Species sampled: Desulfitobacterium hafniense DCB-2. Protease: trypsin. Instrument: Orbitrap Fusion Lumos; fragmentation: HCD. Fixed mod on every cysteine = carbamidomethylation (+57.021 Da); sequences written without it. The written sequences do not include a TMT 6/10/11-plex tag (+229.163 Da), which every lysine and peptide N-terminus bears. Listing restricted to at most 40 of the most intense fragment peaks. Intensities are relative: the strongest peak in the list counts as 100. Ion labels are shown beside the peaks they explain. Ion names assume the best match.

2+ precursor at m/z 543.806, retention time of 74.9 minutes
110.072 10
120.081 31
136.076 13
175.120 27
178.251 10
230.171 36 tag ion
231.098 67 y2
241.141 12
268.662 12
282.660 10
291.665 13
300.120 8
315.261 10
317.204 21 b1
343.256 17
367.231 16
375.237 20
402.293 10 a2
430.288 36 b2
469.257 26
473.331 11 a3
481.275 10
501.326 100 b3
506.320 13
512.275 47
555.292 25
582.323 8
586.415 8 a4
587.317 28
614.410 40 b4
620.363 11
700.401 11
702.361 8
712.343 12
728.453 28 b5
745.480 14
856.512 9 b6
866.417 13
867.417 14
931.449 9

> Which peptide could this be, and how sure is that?
#1 SIAINQPD [98%]